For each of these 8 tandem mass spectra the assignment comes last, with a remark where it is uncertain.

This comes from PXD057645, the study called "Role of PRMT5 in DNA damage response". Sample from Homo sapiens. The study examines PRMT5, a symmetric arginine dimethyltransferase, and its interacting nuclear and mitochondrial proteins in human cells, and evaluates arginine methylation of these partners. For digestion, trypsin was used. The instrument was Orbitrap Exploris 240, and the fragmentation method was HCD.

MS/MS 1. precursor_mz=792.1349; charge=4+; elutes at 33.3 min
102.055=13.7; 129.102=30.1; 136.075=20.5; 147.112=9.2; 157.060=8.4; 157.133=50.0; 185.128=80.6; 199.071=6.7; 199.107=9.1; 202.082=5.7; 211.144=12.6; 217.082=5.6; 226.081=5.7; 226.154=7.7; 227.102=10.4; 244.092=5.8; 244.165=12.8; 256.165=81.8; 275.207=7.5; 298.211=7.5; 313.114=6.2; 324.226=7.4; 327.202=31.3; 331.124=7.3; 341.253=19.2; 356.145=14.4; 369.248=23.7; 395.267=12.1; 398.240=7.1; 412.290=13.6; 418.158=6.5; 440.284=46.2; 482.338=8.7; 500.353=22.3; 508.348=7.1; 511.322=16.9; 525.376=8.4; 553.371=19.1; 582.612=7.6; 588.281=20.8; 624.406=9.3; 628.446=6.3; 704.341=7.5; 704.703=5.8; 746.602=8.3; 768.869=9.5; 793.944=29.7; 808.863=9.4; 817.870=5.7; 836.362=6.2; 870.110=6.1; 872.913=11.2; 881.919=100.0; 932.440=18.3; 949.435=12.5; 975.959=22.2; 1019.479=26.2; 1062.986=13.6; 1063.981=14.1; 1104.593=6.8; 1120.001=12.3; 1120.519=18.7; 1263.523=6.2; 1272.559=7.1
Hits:
  LAALALASSENSSSTPEEC(+71.04)EEMSEKPKKK	0.70
Peak annotations:
| m/z | ion |
|---|---|
| 147.112 | y1 |
| 275.207 | y2 |
| 500.353 | y4 |
| 628.446 | y5 |
| 1104.593 | y9 |
| 704.341 | y11^2+ |
| 768.869 | y12^2+ |
| 881.919 | y14^2+ |
| 588.281 | y14^3+ |
| 932.440 | y15^2+ |
| 975.959 | y16^2+ |
| 1019.479 | y17^2+ |
| 1062.986 | y18^2+ |
| 1120.001 | y19^2+ |
| 185.128 | b2 |
| 256.165 | b3 |
| 369.248 | b4 |
| 440.284 | b5 |
| 553.371 | b6 |
| 624.406 | b7 |
| 129.102 | y1-H2O |
| 872.913 | y14-H2O^2+ |
| 157.133 | a2 |
| 341.253 | a4 |
| 412.290 | a5 |
| 525.376 | a6 |
| 199.071 | int(SE-H2O) |
| 199.107 | int(TP) |
| 202.082 | int(NS) |
| 217.082 | int(SE) |
| 226.081 | int(EN-H2O) |
| 226.154 | int(KP) |
| 227.102 | int(PE) |
| 244.092 | int(EN) |
| 298.211 | int(LAL) |
| 313.114 | int(SEN-H2O) |
| 327.202 | int(AALA) |
| 331.124 | int(SEN) |
| 356.145 | int(PEE) |
| 418.158 | int(SSEN) |
| 102.055 | immonium E |

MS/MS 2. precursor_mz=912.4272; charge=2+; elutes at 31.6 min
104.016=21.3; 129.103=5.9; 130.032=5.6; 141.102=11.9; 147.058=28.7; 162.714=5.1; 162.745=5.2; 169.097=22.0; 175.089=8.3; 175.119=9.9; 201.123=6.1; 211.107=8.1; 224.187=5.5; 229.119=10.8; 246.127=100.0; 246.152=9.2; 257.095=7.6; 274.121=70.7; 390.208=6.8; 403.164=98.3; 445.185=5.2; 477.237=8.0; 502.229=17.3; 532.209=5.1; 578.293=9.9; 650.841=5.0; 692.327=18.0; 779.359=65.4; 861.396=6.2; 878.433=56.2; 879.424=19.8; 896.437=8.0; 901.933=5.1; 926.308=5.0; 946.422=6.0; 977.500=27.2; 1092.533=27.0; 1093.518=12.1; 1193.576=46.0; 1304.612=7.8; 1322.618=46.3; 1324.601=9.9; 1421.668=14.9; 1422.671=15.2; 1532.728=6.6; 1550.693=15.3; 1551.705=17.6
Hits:
  C(+71.04)VEVETDVVSNTSGSAR	0.70
Peak annotations:
| m/z | ion |
|---|---|
| 175.119 | y1 |
| 246.152 | y2 |
| 390.208 | y4 |
| 477.237 | y5 |
| 578.293 | y6 |
| 692.327 | y7 |
| 779.359 | y8 |
| 878.433 | y9 |
| 977.500 | y10 |
| 1092.533 | y11 |
| 1193.576 | y12 |
| 1322.618 | y13 |
| 1421.668 | y14 |
| 274.121 | b2 |
| 403.164 | b3 |
| 502.229 | b4 |
| 946.422 | b8 |
| 861.396 | y9-NH3 |
| 1304.612 | y13-H2O |
| 1532.728 | y15-H2O |
| 147.058 | a1 |
| 246.127 | a2 |
| 201.123 | int(VE-CO) |
| 211.107 | int(VE-H2O) |
| 229.119 | int(VE) |
| 1422.671 | y14 isotope |

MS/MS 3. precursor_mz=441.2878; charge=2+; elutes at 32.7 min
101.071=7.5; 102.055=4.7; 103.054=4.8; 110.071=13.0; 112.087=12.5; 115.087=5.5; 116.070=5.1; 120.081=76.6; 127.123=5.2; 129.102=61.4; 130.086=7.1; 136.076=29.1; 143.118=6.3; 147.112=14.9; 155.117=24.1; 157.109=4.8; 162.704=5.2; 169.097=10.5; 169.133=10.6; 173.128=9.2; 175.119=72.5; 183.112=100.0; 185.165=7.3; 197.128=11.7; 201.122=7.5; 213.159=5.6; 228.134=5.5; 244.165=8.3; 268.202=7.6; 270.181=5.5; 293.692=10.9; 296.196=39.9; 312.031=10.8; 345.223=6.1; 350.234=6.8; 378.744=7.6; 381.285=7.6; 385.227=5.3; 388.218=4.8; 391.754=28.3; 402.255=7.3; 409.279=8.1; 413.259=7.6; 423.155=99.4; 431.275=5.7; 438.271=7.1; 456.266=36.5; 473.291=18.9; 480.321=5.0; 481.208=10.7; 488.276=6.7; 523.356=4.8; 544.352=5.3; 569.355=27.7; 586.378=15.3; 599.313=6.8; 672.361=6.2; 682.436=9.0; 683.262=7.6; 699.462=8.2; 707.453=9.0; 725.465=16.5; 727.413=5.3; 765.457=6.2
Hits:
  (+26.02)-VGLIAARR	0.80
Peak annotations:
| m/z | ion |
|---|---|
| 175.119 | y1 |
| 402.255 | y3 |
| 473.291 | y4 |
| 586.378 | y5 |
| 293.692 | y5^2+ |
| 699.462 | y6 |
| 350.234 | y6^2+ |
| 378.744 | y7^2+ |
| 183.112 | b2 |
| 296.196 | b3 |
| 409.279 | b4 |
| 480.321 | b5 |
| 707.453 | b7 |
| 157.109 | y1-H2O |
| 385.227 | y3-NH3 |
| 456.266 | y4-NH3 |
| 569.355 | y5-NH3 |
| 682.436 | y6-NH3 |
| 345.223 | b7-H2O^2+ |
| 155.117 | a2 |
| 268.202 | a3 |
| 381.285 | a4 |
| 112.087 | immonium R-NH3 |

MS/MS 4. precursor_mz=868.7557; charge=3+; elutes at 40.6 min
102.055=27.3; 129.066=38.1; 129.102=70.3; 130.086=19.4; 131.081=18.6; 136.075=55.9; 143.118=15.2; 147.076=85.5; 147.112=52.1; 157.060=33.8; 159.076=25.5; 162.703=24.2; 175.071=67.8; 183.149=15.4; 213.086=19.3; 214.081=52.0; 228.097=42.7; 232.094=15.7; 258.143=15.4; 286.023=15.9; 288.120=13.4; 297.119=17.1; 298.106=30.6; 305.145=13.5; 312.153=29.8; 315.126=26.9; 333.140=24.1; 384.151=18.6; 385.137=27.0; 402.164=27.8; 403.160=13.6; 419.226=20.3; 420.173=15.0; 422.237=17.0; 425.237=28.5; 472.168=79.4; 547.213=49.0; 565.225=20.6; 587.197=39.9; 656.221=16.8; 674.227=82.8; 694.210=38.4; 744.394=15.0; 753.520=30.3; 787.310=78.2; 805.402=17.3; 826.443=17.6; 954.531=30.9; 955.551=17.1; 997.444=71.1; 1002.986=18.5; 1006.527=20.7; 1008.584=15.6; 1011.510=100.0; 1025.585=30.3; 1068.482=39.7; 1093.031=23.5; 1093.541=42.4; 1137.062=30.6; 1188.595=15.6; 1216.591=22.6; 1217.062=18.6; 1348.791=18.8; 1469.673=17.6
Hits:
  SSGTSYPDVLKC(+57.02)LKAPILSDSSC(+47.98)K	0.90
Calculated monoisotopic mass: 2603.2459 Da
Error: -0.2 ppm
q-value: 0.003
Peak annotations:
| m/z | ion |
|---|---|
| 147.112 | y1 |
| 298.106 | y2 |
| 385.137 | y3 |
| 472.168 | y4 |
| 587.197 | y5 |
| 674.227 | y6 |
| 787.310 | y7 |
| 997.444 | y9 |
| 1068.482 | y10 |
| 1469.673 | y13 |
| 1011.510 | y18^2+ |
| 1093.031 | y19^2+ |
| 175.071 | b2 |
| 232.094 | b3 |
| 333.140 | b4 |
| 420.173 | b5 |
| 129.102 | y1-H2O |
| 130.086 | y1-NH3 |
| 656.221 | y6-H2O |
| 1002.986 | y18-NH3^2+ |
| 157.060 | b2-H2O |
| 214.081 | b3-H2O |
| 315.126 | b4-H2O |
| 402.164 | b5-H2O |
| 565.225 | b6-H2O |
| 147.076 | a2 |
| 305.145 | a4 |
| 131.081 | int(GT-CO) |
| 159.076 | int(GT) |
| 213.086 | int(PD) |
| 312.153 | int(PDV) |
| 425.237 | int(PDVL) |
| 136.075 | immonium Y |
| 1093.541 | y19^2+ isotope |

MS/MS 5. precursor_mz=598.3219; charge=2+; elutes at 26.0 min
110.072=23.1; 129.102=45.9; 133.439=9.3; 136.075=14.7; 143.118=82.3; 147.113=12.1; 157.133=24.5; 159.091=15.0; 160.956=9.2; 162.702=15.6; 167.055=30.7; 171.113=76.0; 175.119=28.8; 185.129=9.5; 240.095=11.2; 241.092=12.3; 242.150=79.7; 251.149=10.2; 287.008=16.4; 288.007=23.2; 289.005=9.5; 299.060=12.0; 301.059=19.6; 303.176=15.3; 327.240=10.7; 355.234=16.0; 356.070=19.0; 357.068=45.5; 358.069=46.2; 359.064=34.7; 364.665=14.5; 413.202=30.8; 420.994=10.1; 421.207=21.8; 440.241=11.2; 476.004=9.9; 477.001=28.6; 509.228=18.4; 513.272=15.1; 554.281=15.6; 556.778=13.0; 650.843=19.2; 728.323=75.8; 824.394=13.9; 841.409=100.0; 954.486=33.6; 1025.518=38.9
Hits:
  AVAILC(+71.04)NHQR	0.75
Peak annotations:
| m/z | ion |
|---|---|
| 175.119 | y1 |
| 303.176 | y2 |
| 440.241 | y3 |
| 554.281 | y4 |
| 728.323 | y5 |
| 364.665 | y5^2+ |
| 841.409 | y6 |
| 421.207 | y6^2+ |
| 954.486 | y7 |
| 1025.518 | y8 |
| 513.272 | y8^2+ |
| 171.113 | b2 |
| 242.150 | b3 |
| 355.234 | b4 |
| 824.394 | y6-NH3 |
| 143.118 | a2 |
| 327.240 | a4 |
| 157.133 | int(AI-CO) |
| 185.129 | int(AI) |
| 110.072 | immonium H |

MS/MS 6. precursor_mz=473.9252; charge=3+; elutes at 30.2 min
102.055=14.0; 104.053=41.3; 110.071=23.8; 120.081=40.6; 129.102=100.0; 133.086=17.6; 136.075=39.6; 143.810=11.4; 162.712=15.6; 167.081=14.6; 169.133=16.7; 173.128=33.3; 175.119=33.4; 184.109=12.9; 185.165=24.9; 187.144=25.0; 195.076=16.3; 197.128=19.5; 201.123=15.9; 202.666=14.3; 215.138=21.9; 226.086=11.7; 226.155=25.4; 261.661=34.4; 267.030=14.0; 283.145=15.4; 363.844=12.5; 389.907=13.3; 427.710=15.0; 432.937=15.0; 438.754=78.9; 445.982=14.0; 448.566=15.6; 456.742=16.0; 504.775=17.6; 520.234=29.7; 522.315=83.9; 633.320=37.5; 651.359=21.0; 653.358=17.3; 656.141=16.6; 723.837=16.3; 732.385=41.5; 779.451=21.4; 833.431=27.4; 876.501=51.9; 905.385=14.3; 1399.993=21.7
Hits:
  NPSLMPKEPHIR picked at isotope +1	0.90
Calculated monoisotopic mass: 1417.7500 Da
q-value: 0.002
Peak annotations:
| m/z | ion |
|---|---|
| 175.119 | y1 |
| 522.315 | y4 |
| 261.661 | y4^2+ |
| 651.359 | y5 |
| 779.451 | y6 |
| 876.501 | y7 |
| 438.754 | y7^2+ |
| 195.076 | b2-NH3 |
| 184.109 | a2 |
| 102.055 | immonium E |
| 104.053 | immonium M |
| 110.071 | immonium H |

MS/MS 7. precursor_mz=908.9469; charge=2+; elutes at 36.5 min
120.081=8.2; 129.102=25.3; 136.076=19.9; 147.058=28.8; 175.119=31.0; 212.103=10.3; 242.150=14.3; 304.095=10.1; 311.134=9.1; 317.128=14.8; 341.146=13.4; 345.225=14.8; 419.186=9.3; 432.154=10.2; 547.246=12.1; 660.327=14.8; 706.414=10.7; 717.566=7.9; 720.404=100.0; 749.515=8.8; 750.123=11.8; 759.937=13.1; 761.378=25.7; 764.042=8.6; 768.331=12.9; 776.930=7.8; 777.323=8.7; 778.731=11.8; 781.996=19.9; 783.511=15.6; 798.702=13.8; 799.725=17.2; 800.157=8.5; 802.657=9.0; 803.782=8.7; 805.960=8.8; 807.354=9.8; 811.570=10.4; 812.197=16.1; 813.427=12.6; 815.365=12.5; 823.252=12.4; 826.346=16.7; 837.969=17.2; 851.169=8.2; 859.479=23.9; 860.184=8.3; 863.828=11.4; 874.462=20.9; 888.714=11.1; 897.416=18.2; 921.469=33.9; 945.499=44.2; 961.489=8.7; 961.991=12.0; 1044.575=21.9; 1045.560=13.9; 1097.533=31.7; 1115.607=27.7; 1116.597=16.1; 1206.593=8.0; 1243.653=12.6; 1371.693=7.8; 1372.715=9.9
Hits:
  AAC(+71.04)EQQAVALTLQEDR	0.75
Peak annotations:
| m/z | ion |
|---|---|
| 175.119 | y1 |
| 419.186 | y3 |
| 547.246 | y4 |
| 660.327 | y5 |
| 761.378 | y6 |
| 874.462 | y7 |
| 945.499 | y8 |
| 1044.575 | y9 |
| 1115.607 | y10 |
| 1243.653 | y11 |
| 317.128 | b3 |
| 242.150 | int(AVA) |
| 432.154 | int(C(+71.04)EQ) |

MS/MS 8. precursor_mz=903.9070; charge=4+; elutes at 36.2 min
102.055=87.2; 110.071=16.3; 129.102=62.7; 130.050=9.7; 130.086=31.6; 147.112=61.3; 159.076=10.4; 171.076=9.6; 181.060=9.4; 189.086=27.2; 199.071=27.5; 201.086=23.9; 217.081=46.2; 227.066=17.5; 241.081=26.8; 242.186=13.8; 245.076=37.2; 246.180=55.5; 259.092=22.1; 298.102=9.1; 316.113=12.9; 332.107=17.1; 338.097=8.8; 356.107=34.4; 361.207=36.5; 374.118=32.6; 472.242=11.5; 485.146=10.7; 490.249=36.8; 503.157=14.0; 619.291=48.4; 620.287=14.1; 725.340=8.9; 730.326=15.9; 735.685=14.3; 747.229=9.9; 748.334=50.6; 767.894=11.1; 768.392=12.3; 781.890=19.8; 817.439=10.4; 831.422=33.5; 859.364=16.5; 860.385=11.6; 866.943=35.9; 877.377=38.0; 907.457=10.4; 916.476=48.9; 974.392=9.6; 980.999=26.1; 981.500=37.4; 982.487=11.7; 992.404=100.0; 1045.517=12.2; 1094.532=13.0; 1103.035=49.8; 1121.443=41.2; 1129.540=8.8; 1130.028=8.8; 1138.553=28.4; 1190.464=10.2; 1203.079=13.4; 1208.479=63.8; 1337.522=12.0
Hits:
  LKC(+47.98)GSGPVHISGQHLVAVEEDAESEDEEEEDVK	0.75
Peak annotations:
| m/z | ion |
|---|---|
| 147.112 | y1 |
| 246.180 | y2 |
| 361.207 | y3 |
| 490.249 | y4 |
| 619.291 | y5 |
| 748.334 | y6 |
| 877.377 | y7 |
| 992.404 | y8 |
| 1121.443 | y9 |
| 1208.479 | y10 |
| 1337.522 | y11 |
| 242.186 | b2 |
| 725.340 | b14^2+ |
| 781.890 | b15^2+ |
| 831.422 | b16^2+ |
| 866.943 | b17^2+ |
| 916.476 | b18^2+ |
| 980.999 | b19^2+ |
| 1045.517 | b20^2+ |
| 1103.035 | b21^2+ |
| 735.685 | b21^3+ |
| 1138.553 | b22^2+ |
| 1203.079 | b23^2+ |
| 129.102 | y1-H2O |
| 130.086 | y1-NH3 |
| 472.242 | y4-H2O |
| 730.326 | y6-H2O |
| 859.364 | y7-H2O |
| 974.392 | y8-H2O |
| 1190.464 | y10-H2O |
| 1129.540 | b22-H2O^2+ |
| 1130.028 | b22-NH3^2+ |
| 189.086 | int(ES-CO) |
| 199.071 | int(ES-H2O) |
| 201.086 | int(AE) |
| 217.081 | int(ES) |
| 227.066 | int(ED-H2O) |
| 241.081 | int(EE-H2O) |
| 245.076 | int(ED) |
| 259.092 | int(EE) |
| 298.102 | int(EDA-H2O) |
| 316.113 | int(EDA) |
| 332.107 | int(SED) |
| 356.107 | int(EED-H2O) |
| 374.118 | int(EED) |
| 102.055 | immonium E |
| 110.071 | immonium H |
| 981.500 | b19^2+ isotope |